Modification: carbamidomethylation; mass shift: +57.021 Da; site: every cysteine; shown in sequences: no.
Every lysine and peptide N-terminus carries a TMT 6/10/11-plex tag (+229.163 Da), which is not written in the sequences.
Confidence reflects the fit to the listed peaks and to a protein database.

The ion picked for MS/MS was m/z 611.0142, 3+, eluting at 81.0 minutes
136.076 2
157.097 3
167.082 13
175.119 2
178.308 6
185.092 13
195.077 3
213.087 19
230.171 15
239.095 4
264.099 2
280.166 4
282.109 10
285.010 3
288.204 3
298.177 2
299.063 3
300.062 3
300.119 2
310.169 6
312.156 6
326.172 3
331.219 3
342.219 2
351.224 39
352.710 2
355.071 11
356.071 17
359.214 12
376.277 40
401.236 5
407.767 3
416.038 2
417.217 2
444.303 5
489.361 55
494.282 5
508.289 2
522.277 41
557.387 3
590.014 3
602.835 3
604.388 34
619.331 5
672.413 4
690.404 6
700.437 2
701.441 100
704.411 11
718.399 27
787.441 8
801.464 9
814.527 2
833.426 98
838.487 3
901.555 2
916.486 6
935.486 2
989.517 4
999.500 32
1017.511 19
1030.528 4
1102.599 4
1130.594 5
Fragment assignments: y4 (701.44); b5 (833.43); y2 (489.36); b2 (522.28); y1 (376.28); y4^2+ (351.22); y3 (604.39); b7-H2O (999.50); b4 (718.40); b7 (1017.51); DP internal (213.09); intact tag (230.17); PS-H2O internal (167.08); PS internal (185.09); b1 (359.21); DPS-H2O internal (282.11); a4 (690.40); PVD internal (312.16); b8 (1130.59); b3 (619.33); a2 (494.28); a8 (1102.60); a7 (989.52); PSL-H2O internal (280.17); a1 (331.22); PS-CO internal (157.10); LPD internal (326.17); y5^2+ (407.77); immonium Y (136.08); PSL internal (298.18); DPS internal (300.12); y5 (814.53); y4-H2O^2+ (342.22); y6 (901.56)
Potential peptides:
- EYPVDPSLPDIK [confident, 99%]
Modifications: only the fixed ones | Error: +1.5 ppm | Bonds covered: 11 of 11

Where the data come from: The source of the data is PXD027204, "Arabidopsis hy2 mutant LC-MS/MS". Organism of origin: Arabidopsis thaliana. The sample: strain: Col-4; material: seedlings; genotype: wild type; medium: half-strength Murashige and Skoog, 1% sucrose, agar; fraction: 5. Proteins were digested with trypsin. Instrument = Orbitrap Fusion Lumos; fragmentation = HCD.